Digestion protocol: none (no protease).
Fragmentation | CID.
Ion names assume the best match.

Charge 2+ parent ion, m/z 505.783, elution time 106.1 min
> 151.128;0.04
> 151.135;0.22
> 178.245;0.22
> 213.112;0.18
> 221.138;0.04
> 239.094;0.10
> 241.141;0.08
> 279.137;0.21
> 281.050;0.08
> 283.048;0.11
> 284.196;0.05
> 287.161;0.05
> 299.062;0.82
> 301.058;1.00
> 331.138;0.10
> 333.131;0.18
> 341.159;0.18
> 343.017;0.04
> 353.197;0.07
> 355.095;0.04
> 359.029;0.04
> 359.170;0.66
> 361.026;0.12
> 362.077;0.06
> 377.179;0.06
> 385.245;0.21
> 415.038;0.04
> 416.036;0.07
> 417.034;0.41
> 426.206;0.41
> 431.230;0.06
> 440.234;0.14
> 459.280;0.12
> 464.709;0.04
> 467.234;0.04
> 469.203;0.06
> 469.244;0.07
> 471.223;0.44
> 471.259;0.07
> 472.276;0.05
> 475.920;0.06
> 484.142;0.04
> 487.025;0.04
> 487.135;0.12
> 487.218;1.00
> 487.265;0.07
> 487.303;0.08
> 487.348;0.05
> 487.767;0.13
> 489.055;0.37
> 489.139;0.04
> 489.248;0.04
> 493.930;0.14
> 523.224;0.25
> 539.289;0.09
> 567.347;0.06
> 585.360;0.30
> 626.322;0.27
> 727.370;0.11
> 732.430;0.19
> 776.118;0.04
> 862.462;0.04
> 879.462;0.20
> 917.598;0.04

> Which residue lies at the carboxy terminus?
It is leucine or isoleucine (L/I).

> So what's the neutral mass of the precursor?
Neutral mass = 2 × (m/z − 1.00728) = 1009.551 Da.

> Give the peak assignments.
mz,ion
426.206,y3
585.360,b6
626.322,y5
385.245,b4
279.137,y2
879.462,b8
732.430,b7
727.370,y6
539.289,y4
567.347,b6-H2O
472.276,b5
284.196,b3

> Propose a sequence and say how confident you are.
GLLTSLFM(+15.99)L (confidence 0.99)

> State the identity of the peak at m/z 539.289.
Ion y4 is the peak at m/z 539.289: the last 4 residues (LFML), charge 1+.

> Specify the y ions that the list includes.
y2, y3, y4, y5 and y6.

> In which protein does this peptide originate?
V-type proton ATPase subunit S1 (ATP6AP1, Q15904), residues 429 to 437.